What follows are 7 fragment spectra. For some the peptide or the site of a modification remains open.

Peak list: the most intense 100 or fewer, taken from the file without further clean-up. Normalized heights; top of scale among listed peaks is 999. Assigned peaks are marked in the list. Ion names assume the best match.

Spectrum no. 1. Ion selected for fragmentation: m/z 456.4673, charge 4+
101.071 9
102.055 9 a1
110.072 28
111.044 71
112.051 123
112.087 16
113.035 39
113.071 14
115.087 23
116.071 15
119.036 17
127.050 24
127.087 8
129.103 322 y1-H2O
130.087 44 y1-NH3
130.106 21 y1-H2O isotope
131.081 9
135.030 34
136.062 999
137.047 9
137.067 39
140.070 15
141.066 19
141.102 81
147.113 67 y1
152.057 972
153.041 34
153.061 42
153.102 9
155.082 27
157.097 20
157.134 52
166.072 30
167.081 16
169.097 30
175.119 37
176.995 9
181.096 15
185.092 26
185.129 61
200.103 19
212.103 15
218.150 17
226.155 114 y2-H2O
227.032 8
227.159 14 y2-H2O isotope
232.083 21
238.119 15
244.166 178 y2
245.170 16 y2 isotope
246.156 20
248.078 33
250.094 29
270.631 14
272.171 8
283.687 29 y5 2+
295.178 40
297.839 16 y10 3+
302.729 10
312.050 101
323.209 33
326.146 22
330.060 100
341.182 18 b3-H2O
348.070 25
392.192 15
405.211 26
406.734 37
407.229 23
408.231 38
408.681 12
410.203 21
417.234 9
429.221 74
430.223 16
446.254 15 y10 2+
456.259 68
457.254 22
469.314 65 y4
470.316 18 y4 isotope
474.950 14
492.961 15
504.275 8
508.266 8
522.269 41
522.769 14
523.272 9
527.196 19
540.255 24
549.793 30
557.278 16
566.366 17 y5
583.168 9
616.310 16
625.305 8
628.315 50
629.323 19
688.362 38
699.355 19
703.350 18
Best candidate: ETKS[+79.9663]PKT[+79.9663]PGGGGPPKPK (60%); alternatively ET[+79.9663]KSPKT[+79.9663]PGGGGPPKPK (15%); alternatively ET[+79.9663]KS[+79.9663]PKTPGGGGPPKPK (15%)
Too few site-determining ions to place the modification firmly.
From protein: Mediator of RNA polymerase II transcription subunit 6 (med-6, Q9HED8)

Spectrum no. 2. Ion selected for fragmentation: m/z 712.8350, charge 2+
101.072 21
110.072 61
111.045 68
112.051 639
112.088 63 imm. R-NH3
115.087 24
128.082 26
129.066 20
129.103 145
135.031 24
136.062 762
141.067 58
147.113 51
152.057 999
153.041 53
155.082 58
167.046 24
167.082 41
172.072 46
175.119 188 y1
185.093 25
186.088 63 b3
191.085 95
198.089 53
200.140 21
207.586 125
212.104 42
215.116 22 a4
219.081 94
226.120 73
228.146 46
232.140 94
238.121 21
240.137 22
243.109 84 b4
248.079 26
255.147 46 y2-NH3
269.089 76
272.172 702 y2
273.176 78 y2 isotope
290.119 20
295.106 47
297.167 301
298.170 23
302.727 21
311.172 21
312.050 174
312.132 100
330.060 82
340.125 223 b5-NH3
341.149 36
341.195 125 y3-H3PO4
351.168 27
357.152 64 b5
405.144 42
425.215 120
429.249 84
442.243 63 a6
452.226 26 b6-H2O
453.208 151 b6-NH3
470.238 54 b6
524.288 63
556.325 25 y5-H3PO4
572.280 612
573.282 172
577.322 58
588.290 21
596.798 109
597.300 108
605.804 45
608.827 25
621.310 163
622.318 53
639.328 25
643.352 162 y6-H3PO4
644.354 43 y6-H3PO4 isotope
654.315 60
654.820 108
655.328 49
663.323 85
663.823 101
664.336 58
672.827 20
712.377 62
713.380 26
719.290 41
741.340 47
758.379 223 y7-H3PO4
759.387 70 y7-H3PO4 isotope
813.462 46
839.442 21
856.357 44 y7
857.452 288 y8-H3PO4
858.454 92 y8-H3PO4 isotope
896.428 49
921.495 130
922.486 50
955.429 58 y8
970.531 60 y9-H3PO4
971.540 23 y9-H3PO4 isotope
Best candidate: GGAGNIVDSSKS[+79.9663]PR (90%)
Calculated monoisotopic mass: 1423.6457 Da; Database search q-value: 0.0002; From protein: Uncharacterized protein (NCU02773, Q7SE21)

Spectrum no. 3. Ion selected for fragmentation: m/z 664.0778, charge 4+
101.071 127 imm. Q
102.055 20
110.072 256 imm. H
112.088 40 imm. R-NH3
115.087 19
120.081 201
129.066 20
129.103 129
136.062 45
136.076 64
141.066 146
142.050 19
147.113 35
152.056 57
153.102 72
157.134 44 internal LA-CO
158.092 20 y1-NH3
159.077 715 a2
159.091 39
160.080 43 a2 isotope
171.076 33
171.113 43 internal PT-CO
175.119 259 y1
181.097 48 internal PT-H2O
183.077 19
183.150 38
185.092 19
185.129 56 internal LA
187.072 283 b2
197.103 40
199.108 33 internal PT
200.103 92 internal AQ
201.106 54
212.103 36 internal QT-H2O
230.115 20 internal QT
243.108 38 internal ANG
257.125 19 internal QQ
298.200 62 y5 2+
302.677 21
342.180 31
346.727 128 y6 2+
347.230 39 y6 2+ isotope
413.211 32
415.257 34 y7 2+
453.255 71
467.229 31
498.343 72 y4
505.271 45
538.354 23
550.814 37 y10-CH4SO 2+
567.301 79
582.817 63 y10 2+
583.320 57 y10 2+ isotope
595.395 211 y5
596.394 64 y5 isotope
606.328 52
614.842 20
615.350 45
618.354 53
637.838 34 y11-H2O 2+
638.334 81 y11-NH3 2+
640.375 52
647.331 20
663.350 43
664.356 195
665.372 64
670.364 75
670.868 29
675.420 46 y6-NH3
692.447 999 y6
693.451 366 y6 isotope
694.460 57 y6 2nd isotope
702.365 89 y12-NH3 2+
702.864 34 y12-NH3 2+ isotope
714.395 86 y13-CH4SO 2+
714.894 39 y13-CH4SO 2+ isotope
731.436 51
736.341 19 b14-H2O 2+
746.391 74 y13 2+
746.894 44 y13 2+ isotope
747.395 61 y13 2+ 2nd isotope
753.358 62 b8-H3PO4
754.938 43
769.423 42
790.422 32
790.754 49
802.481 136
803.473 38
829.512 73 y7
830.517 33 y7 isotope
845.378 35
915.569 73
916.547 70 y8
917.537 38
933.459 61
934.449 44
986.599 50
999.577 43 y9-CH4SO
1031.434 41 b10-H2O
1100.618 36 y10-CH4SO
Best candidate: DANGGRIS[+79.9663]PTLAQQTM[+15.9949]SHPPPLLR (90%)
Calculated monoisotopic mass: 2652.2843 Da; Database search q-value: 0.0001; From protein: WD repeat protein (NCU06039, Q7S4E6)

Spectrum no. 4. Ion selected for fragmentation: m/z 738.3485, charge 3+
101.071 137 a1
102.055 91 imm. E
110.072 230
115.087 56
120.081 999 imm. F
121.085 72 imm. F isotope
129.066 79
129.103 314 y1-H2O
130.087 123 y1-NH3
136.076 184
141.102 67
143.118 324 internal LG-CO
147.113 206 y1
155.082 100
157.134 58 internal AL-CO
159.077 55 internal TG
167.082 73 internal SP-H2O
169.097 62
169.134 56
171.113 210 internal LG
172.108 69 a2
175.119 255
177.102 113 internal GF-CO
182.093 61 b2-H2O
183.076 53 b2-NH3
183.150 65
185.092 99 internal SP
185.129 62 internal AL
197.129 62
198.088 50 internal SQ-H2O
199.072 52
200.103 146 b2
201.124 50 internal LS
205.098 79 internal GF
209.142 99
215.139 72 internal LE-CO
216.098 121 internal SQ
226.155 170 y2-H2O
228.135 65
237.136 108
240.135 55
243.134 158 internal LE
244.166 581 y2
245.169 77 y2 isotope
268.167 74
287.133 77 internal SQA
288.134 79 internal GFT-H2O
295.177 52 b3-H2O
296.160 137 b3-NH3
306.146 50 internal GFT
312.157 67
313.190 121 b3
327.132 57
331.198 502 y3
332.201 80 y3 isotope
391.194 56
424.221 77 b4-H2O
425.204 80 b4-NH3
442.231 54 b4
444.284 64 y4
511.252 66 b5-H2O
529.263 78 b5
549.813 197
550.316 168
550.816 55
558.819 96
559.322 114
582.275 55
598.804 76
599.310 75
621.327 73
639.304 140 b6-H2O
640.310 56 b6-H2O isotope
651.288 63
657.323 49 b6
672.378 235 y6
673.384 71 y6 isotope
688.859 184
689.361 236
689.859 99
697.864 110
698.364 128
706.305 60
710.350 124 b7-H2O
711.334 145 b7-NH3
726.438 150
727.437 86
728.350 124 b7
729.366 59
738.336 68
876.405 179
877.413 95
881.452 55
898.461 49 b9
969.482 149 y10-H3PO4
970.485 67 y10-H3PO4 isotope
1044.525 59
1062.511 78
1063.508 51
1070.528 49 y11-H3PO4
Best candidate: QALESQALGFTGGNS[+79.9663]PMLSPK (99%)
Calculated monoisotopic mass: 2212.0235 Da; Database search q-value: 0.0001; From protein: Dim2-associated protein 1 (dap-1, V5IMT0)

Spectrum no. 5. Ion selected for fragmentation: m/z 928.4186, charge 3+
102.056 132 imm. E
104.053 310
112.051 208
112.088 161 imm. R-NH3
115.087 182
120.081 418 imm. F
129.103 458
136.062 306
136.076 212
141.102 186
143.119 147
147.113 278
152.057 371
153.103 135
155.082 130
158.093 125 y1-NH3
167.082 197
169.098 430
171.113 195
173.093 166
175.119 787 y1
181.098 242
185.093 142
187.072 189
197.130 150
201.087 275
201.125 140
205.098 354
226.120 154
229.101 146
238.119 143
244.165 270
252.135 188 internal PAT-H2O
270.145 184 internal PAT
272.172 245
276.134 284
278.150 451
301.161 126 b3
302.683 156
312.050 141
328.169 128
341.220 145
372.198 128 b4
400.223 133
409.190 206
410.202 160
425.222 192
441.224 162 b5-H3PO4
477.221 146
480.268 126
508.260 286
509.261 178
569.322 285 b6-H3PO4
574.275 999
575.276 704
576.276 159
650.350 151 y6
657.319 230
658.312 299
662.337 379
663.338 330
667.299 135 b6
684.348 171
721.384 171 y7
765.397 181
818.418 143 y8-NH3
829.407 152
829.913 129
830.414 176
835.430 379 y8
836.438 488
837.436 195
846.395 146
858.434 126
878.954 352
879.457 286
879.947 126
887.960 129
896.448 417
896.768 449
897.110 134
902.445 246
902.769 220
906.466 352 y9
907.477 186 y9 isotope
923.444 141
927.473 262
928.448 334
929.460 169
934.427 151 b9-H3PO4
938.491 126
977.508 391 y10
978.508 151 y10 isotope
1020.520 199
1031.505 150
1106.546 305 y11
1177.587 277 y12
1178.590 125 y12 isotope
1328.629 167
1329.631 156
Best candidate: SGRAS[+79.9663]KPST[+79.9663]PATGTFAEAANATTTTAR (50%); alternatively SGRAS[+79.9663]KPS[+79.9663]TPATGTFAEAANATTTTAR (20%); alternatively S[+79.9663]GRASKPST[+79.9663]PATGTFAEAANATTTTAR (15%); alternatively S[+79.9663]GRASKPS[+79.9663]TPATGTFAEAANATTTTAR (5%)
Too few site-determining ions to place the modification firmly.
From protein: Chromatin modification-related protein (NCU03461, Q7RWJ4)

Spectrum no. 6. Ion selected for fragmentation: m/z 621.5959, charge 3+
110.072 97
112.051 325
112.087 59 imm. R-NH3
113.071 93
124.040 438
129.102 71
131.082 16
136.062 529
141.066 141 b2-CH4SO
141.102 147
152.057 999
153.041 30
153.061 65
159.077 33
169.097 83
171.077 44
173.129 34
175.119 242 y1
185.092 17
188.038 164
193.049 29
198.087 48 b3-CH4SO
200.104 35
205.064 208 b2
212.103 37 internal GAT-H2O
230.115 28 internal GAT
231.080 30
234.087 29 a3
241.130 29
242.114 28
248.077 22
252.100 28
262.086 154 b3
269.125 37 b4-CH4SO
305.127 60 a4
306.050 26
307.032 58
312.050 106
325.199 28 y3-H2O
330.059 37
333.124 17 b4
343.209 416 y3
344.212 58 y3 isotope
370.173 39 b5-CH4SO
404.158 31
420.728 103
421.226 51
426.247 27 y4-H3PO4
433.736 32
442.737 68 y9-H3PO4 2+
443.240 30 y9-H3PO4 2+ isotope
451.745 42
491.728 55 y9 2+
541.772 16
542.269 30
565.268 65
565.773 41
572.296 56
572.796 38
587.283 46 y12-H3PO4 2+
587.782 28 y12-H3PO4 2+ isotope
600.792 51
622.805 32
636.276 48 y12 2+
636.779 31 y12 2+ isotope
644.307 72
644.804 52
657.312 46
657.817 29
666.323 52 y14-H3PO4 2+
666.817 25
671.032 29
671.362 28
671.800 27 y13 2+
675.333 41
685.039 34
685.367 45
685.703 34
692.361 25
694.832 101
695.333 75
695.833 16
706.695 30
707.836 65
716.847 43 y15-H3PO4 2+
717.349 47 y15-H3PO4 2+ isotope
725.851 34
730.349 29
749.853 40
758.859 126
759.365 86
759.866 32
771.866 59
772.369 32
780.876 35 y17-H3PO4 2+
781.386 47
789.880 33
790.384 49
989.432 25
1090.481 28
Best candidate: GM[+15.9949]GATSASSDGSGRTT[+79.9663]PAR (85%); alternatively GM[+15.9949]GATSASSDGS[+79.9663]GRTTPAR (5%); alternatively GM[+15.9949]GATSASSDGSGRT[+79.9663]TPAR (5%)
Too few site-determining ions to place the modification firmly.
Calculated monoisotopic mass: 1861.7626 Da; From protein: Actin-related protein 2/3 complex subunit 5 (NCU03438, Q1K5B4)

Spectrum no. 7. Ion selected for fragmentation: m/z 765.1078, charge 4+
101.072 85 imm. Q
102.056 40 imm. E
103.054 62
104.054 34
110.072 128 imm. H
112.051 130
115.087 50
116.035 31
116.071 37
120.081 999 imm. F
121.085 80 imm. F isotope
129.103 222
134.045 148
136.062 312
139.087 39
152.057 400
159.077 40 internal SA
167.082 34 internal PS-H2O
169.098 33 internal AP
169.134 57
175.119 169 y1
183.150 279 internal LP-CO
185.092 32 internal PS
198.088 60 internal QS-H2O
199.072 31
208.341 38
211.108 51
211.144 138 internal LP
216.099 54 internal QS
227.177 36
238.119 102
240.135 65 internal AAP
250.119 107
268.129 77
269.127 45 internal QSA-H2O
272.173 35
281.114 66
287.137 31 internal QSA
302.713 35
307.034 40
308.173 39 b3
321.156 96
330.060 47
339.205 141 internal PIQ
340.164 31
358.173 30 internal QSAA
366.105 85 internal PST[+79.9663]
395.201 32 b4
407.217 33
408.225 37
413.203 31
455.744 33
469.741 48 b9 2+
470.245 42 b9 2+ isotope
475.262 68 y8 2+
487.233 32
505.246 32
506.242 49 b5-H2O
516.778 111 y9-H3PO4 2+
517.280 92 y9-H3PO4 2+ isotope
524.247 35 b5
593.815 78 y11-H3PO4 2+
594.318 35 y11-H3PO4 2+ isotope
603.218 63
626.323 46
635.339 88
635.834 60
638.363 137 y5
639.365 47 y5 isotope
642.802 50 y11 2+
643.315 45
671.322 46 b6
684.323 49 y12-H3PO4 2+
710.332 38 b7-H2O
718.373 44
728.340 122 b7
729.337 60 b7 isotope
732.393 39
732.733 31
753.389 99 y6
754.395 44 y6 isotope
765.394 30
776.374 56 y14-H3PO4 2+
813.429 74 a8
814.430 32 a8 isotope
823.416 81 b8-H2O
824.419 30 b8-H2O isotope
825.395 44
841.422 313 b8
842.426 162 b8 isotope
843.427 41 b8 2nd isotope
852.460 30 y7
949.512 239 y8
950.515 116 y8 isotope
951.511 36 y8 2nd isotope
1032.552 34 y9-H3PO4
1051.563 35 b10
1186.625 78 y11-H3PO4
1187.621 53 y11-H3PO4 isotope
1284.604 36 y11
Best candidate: LGHSEFGLPIQSAAPST[+79.9663]PGT[+79.9663]PVDSTFKR (95%)
Calculated monoisotopic mass: 3056.4046 Da; From protein: Acetyl-CoA carboxylase (NCU08535, Q7SBL5)

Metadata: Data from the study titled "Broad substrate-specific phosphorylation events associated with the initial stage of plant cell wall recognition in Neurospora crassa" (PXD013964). The specimen is from Neurospora crassa. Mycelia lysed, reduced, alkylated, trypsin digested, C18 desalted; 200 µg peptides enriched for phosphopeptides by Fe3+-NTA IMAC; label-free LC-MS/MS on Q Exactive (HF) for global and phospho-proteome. Digestion was done with trypsin.